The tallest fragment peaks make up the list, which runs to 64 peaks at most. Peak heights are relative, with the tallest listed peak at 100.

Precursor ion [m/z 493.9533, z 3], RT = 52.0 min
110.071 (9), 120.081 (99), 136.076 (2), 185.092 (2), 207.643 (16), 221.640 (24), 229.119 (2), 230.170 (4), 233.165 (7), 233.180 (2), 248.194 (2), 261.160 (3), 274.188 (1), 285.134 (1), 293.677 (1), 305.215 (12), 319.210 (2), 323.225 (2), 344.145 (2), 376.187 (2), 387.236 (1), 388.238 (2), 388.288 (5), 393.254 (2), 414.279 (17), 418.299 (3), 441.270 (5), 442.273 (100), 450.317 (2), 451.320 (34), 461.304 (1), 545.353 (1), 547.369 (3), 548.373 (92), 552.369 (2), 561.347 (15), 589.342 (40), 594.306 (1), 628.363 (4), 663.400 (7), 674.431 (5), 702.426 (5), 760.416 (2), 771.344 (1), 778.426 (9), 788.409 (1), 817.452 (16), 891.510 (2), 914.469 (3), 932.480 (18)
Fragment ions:
451.320,y1
548.373,y2
663.400,y3
778.426,y4
891.510,y5
442.273,b1
221.640,b1^2
589.342,b2
702.426,b3
817.452,b4
932.480,b5
760.416,y4-H2O
914.469,b5-H2O
414.279,a1
561.347,a2
674.431,a3
229.119,internal LD
233.165,internal FL-CO
261.160,internal FL
344.145,internal LDD
376.187,internal FLD
110.071,imm H
120.081,imm F
305.215,cleaved tag
First choice: (tmtpro)-HFLDDPK(tmtpro)
Match probability: 99%
Modifications: a TMTpro tag on the N-terminus and a TMTpro tag on K7
Matched intensity: 88%
Source protein: Allograft inflammatory factor 1 (Aif1, P55009)
Location: 30-36
Observed mass: 1478.838 Da
Order not shown by the fragments: none

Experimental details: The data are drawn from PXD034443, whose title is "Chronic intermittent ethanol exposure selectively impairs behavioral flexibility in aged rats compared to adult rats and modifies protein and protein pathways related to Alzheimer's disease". The sample under study is from Rattus norvegicus. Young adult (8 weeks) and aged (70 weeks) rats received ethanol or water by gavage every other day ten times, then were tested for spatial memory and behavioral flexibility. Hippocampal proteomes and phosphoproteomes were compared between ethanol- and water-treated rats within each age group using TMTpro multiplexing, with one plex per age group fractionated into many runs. Conditions of this sample: material: hippocampus; time: young adult (8 weeks old at start); tmt mix: ethanol gavage and water gavage rats; fraction: 2. Proteins were subjected to digestion with trypsin. Instrument used: Q Exactive HF.